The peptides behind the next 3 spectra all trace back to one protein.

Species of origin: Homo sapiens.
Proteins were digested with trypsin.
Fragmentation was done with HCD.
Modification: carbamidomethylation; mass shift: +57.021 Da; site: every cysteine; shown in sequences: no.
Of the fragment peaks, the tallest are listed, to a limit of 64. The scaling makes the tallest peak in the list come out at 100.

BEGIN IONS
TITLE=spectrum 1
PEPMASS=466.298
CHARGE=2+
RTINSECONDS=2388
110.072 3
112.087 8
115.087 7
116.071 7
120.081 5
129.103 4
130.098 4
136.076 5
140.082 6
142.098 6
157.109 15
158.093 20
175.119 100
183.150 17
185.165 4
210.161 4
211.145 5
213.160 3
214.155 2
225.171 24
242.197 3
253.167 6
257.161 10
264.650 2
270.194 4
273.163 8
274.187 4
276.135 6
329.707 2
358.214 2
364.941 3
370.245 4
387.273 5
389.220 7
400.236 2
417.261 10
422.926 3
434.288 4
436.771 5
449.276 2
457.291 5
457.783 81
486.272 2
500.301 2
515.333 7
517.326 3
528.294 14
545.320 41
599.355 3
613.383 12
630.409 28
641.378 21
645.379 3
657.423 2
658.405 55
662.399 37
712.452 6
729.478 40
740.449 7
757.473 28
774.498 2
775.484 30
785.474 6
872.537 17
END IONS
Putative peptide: RIFQLVR (99%)
Interpreted peaks: 112.087 is immonium R-NH3, 120.081 is immonium F, 157.109 is y1-H2O, 158.093 is y1-NH3, 175.119 is y1, 185.165 is int LV-CO, 213.160 is int LV, 242.197 is a2, 253.167 is b2-NH3, 257.161 is y2-NH3, 264.650 is b4-NH3++, 270.194 is b2, 273.163 is b4++, 274.187 is y2, 276.135 is int FQ, 329.707 is b5++, 370.245 is y3-NH3, 387.273 is y3, 389.220 is int IFQ, 400.236 is b3-NH3, 417.261 is b3, 457.291 is precursor-H2O++, 457.783 is precursor-NH3++, 515.333 is y4, 517.326 is a4, 528.294 is b4-NH3, 545.320 is b4, 630.409 is a5, 641.378 is b5-NH3, 645.379 is y5-NH3, 658.405 is b5, 662.399 is y5, 729.478 is a6, 740.449 is b6-NH3, 757.473 is b6, 775.484 is y6

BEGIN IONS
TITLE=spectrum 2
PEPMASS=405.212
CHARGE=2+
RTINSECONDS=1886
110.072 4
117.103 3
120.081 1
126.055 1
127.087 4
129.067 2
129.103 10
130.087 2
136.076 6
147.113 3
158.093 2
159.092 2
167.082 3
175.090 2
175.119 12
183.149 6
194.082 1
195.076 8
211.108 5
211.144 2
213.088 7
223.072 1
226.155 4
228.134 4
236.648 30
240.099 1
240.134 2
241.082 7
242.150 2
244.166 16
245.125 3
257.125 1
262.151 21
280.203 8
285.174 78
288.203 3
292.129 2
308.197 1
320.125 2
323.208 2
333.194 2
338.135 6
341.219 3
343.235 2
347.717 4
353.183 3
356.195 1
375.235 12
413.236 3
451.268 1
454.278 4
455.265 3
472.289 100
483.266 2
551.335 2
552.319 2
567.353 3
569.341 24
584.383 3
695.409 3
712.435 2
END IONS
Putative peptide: (-17.03)-QEPPISR (99%)
Interpreted peaks: 158.093 is y1-NH3, 175.119 is y1, 183.149 is int PI-CO, 211.144 is int PI, 213.088 is a2, 223.072 is b2-H2O, 228.134 is y4-NH3++, 236.648 is y4++, 241.082 is b2, 245.125 is y2-NH3, 262.151 is y2, 285.174 is y5++, 308.197 is int PPI, 320.125 is b3-H2O, 338.135 is b3, 375.235 is y3, 454.278 is y4-H2O, 455.265 is y4-NH3, 472.289 is y4, 551.335 is y5-H2O, 552.319 is y5-NH3, 569.341 is y5

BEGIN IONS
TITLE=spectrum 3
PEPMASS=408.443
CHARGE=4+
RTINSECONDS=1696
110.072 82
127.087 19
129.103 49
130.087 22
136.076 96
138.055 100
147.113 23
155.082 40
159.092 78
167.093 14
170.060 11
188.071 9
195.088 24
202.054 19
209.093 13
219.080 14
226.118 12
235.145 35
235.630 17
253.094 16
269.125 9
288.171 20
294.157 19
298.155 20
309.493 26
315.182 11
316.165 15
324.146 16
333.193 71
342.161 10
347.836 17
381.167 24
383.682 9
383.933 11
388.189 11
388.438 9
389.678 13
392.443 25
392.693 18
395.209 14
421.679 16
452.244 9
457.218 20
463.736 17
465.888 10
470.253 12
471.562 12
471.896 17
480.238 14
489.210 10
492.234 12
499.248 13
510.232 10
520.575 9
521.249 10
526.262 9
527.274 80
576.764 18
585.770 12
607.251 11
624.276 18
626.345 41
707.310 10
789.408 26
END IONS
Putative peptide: AM(+15.99)NKEDHYVGHWK (99%)
Interpreted peaks: 110.072 is immonium H, 129.103 is y1-H2O, 130.087 is y1-NH3, 136.076 is immonium Y, 147.113 is y1, 155.082 is b2-CH4SO, 159.092 is immonium W, 167.093 is int GH-CO, 195.088 is int GH, 219.080 is b2, 235.630 is y3++, 253.094 is int DH, 269.125 is b3-CH4SO, 294.157 is int VGH, 309.493 is y7+++, 315.182 is y2-H2O, 316.165 is y2-NH3, 324.146 is int HW, 333.193 is y2, 347.836 is y8+++, 381.167 is int GHW, 392.443 is precursor-CH4SO++++, 392.693 is precursor-CH4SO++++ 13C, 395.209 is y6++, 421.679 is b7++, 452.244 is y3-H2O, 457.218 is int HYVG, 463.736 is y7++, 470.253 is y3, 471.562 is y11+++, 471.896 is y11+++ 13C, 480.238 is int VGHW, 510.232 is int KEDH, 520.575 is y12+++, 521.249 is y8++, 526.262 is b5-CH4SO, 527.274 is y4, 576.764 is y9-H2O++, 585.770 is y9++, 626.345 is y5, 789.408 is y6

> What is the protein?
Alsin (ALS2, Q96Q42).